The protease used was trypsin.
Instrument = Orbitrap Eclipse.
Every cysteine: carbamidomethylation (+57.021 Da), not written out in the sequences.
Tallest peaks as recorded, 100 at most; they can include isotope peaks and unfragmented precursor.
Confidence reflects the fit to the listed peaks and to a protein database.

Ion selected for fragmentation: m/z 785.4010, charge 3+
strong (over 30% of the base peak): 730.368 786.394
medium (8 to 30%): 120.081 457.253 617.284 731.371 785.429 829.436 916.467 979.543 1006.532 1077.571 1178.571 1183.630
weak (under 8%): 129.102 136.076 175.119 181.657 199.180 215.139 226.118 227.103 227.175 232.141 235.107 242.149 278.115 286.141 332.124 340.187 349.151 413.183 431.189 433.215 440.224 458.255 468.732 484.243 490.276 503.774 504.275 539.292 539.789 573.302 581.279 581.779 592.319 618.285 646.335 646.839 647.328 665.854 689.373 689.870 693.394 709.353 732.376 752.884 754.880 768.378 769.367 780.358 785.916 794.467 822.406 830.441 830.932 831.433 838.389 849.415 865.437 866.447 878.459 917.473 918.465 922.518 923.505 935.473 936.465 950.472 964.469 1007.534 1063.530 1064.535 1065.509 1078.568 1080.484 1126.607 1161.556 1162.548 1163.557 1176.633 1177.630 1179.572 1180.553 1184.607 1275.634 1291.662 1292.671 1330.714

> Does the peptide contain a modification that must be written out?
No.

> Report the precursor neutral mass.
2353.181 Da, found by subtracting 1.00728 from the m/z and multiplying the difference by 3.

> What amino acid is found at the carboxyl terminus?
R, that is, arginine.

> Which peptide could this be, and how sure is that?
LLTDLHNAGAAVDFSVLCPQGR 99%

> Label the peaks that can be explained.
120.08 = imm. F | 175.12 = y1+ | 199.18 = a2+ | 215.14 = int(LT) | 226.12 = int(PQ) | 227.18 = b2+ | 232.14 = y2+ | 235.11 = int(FS) | 242.15 = int(AAV) | 286.14 = int(AVD) | 440.22 = y4-NH3+ | 457.25 = y4+ | 458.26 = y4+ isotope | 503.77 = b10++ | 504.28 = b10++ isotope | 539.29 = b11++ | 539.79 = b11++ isotope | 581.28 = y10-NH3++ | 617.28 = y5+ | 618.29 = y5+ isotope | 646.34 = b13++ | 646.84 = b13++ isotope | 693.39 = b6+ | 730.37 = y6+ | 731.37 = y6+ isotope | 732.38 = y6+ 2nd isotope | 754.88 = b15-NH3++ | 822.41 = y16-H2O++ | 829.44 = y7+ | 830.44 = y7+ isotope | 916.47 = y8+ | 917.47 = y8+ isotope | 918.47 = b9-NH3+ | 1006.53 = b10+ | 1007.53 = b10+ isotope | 1063.53 = y9+ | 1064.54 = y9+ isotope | 1077.57 = b11+ | 1078.57 = b11+ isotope | 1176.63 = b12+ | 1177.63 = b12+ isotope | 1178.57 = y10+ | 1179.57 = y10+ isotope | 1291.66 = b13+ | 1292.67 = b13+ isotope
Likely interfering peptide: YGGYALAGVSSFGFGGANAHVVVR (3+, m/z 786.07): 278.12 = b3+ | 794.47 = y7+ | 922.52 = y9+ | 979.54 = y10+ | 1126.61 = y11+ | 1183.63 = y12+